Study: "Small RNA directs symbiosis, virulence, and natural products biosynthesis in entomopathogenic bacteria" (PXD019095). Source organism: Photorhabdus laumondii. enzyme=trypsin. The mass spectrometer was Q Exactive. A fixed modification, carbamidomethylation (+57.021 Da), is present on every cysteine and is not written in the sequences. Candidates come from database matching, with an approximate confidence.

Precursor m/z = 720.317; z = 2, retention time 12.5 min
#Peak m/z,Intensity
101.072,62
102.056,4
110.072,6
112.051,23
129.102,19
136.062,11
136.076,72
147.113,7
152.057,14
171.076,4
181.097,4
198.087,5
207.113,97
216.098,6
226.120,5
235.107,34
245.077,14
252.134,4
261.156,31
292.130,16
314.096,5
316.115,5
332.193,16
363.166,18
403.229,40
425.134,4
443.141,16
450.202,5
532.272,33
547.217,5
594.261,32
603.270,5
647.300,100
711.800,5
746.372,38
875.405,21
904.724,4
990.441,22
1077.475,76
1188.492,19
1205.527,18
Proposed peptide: AYQSDEVDEAANK
Estimated confidence: 99%
Next best: -
Modifications: none; Intensity explained: 89%; Protein match: Lipoprotein (GPY51_13010, A0A6L9JT83); Location: 249-261; Species: Photorhabdus laumondii; Order taken from the database: A1-Y2
Peaks accounted for: y6 (647.300) | a2 (207.113) | y10 (1077.475) | immonium Y (136.076) | immonium Q (101.072) | y4 (403.229) | y7 (746.372) | b2 (235.107) | y5 (532.272) | y11-H2O^2 (594.261) | y2 (261.156) | y9 (990.441) | y8 (875.405) | y11-NH3 (1188.492) | y1-H2O (129.102) | b3 (363.166) | y11 (1205.527) | y3 (332.193) | int(YQ) (292.130) | int(DE) (245.077) | y1 (147.113) | int(QS) (216.098) | int(DEA) (316.115) | int(QS-H2O) (198.087) | y11^2 (603.270) | b4 (450.202) | b5-H2O (547.217) | precursor-NH3^2 (711.800) | immonium E (102.056)